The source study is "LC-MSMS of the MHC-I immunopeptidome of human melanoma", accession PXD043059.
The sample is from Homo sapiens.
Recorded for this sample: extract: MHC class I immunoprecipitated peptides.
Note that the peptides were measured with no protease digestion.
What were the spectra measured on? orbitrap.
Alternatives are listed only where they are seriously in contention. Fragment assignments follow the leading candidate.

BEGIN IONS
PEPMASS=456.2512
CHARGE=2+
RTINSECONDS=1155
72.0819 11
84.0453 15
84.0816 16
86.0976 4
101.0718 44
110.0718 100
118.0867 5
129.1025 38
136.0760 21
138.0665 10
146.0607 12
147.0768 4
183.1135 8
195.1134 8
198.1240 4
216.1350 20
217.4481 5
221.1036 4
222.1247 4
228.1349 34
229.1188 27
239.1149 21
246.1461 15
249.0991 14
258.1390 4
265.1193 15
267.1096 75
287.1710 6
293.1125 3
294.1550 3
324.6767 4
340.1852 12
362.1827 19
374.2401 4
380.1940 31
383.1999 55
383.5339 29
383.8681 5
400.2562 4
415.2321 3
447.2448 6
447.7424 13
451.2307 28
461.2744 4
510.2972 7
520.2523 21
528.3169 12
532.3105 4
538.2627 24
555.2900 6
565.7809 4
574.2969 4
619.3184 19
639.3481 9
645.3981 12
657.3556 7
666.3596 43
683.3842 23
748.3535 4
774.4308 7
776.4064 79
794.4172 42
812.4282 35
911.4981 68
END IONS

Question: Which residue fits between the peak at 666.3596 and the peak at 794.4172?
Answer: A residue mass of 128.0586, that of glutamine (Q), matches the observed gap of 128.0576.

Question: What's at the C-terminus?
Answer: V (valine).

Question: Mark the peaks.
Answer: 118.0867 = y1+ +V, 246.1461 = y2+ +Q, 374.2401 = y3+ +K, 461.2744 = y4+ +S, 532.3105 = y5+ +A, 645.3981 = y6+ +I, 774.4308 = y7+ +E, 267.1096 = b2+ +HE, 380.1940 = b3+ +I, 451.2307 = b4+ +A, 538.2627 = b5+ +S, 666.3596 = b6+ +K, 794.4172 = b7+ +Q, 228.1349 = y2-H2O+, 229.1188 = y2-NH3+, 249.0991 = b2-H2O+, 362.1827 = b3-H2O+, 520.2523 = b5-H2O+, 324.6767 = b6-H2O++, 776.4064 = b7-H2O+, 239.1149 = a2+, 447.2448 = prec-H2O++, 447.7424 = prec-NH3++, 911.4981 = prec+, 198.1240 = internal SK-H2O, 216.1350 = internal SK, 287.1710 = internal ASK, 400.2562 = internal IASK, 415.2321 = internal ASKQ, 72.0819 = imm. V, 84.0453 = imm. E-H2O, 84.0816 = imm. K-NH3, 86.0976 = imm. L/I, 101.0718 = imm. Q, 110.0718 = imm. H

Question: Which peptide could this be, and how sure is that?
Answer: HEIASKQV (99%)

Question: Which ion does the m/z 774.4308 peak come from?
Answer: The peak at m/z 774.4308 belongs to y7+, i.e. the last 7 residues (EIASKQV), charge 1+.

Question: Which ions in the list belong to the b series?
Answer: b2, b3, b4, b5, b6 and b7.

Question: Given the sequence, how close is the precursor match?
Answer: A theoretical m/z of 456.2509 puts the error at +0.7 ppm.